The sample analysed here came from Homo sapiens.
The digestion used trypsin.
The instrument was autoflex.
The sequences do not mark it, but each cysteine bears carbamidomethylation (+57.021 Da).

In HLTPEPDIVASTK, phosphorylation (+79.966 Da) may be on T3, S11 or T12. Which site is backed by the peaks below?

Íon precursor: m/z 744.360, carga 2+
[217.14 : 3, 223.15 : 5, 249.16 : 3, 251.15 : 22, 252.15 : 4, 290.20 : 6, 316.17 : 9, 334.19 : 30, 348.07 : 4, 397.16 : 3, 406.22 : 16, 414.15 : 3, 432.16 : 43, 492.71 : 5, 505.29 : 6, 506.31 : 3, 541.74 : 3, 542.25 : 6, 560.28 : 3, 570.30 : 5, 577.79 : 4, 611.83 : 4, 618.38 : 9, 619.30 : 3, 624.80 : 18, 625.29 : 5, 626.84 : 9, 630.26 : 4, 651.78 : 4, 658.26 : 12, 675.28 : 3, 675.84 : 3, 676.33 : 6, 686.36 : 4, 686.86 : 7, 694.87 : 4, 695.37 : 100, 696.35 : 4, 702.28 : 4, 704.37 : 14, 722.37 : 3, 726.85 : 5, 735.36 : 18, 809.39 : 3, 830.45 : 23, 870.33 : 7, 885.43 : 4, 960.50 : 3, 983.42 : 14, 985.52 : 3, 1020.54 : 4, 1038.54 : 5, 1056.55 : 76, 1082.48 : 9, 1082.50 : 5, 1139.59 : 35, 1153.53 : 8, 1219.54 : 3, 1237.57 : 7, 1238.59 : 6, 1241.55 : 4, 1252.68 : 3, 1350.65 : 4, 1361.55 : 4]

The modified residue is T3: HLT[+79.9663]PEPDIVASTK. There is a fit between b3 at 432.16, y8 at 830.45 and y10 at 1056.55 and T3, and none between b3 at 432.16, y8 at 830.45 and y10 at 1056.55 and S11. T3, not T12, is consistent with b3 at 432.16, y8 at 830.45 and y10 at 1056.55.

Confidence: very strong, 99%
Peaks accounted for:
y4 406.22
y5 505.29
y6 618.38
y8 830.45
y10 1056.55
y11 1237.57
y11++ 619.30
y12 1350.65
y12++ 675.84
b2 251.15
b3 432.16
b5 658.26
b7 870.33
b8 983.42
b9 1082.50
b9++ 541.74
b10 1153.53
y10-H2O 1038.54
y11-H3PO4 1139.59
y11-H2O 1219.54
y11-H3PO4++ 570.30
y12-H3PO4 1252.68
y12-H3PO4++ 626.84
b3-H3PO4 334.19
b3-H2O 414.15
b5-H3PO4 560.28
b8-H3PO4 885.43
a2 223.15
a5 630.26
precursor-H3PO4++ 695.37
precursor-H2O++ 735.36